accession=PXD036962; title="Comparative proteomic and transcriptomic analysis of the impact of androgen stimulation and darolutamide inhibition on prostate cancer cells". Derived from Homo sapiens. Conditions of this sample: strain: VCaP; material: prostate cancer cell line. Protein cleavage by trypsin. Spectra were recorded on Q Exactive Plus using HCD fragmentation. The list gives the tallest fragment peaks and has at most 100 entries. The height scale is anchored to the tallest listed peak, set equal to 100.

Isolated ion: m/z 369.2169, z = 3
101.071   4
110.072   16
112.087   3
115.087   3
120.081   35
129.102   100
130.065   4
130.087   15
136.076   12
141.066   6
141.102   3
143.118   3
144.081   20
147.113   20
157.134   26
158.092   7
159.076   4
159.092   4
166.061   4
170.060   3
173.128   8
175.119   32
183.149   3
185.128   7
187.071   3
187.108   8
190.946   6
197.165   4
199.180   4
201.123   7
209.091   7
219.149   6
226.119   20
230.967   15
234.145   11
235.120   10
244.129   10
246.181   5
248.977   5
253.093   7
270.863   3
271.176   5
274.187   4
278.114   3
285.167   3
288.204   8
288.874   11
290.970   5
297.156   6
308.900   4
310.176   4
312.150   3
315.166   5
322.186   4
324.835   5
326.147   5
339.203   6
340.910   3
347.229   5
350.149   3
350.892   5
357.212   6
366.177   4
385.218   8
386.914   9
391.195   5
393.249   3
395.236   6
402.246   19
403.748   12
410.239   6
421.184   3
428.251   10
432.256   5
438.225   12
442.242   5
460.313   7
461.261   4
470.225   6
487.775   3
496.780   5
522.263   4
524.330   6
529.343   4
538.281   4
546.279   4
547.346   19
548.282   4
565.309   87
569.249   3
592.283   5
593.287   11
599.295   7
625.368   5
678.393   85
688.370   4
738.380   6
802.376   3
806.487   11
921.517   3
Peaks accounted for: {"y4": 565.309, "y5": 678.393, "y1": 175.119, "a2": 157.134, "y3": 402.246, "y6²⁺": 403.748, "imm Y": 136.076, "y6": 806.487, "b4": 428.251, "y2": 288.204, "y3-NH3": 385.218, "b2": 185.128, "y1-NH3": 158.092, "int(DKL)": 357.212, "y6-NH3²⁺": 395.236, "b4-H2O": 410.239, "y8²⁺": 496.780, "int(LYN)": 391.195, "int(ADK)": 315.166, "y7²⁺": 461.261, "y4-NH3": 548.282, "imm R-NH3": 112.087, "y8-H2O²⁺": 487.775, "y7": 921.517}
Best hit: LADKLYNLR (99%)
Modified residues: none | Elemental formula: C50H84N14O14 | Calculated monoisotopic mass: 1104.6291 Da | Error: -0.2 ppm | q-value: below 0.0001 | From protein: Guanosine-3',5'-bis(diphosphate) 3'-pyrophosphohydrolase MESH1 (HDDC3, Q8N4P3) | Residues: 120-128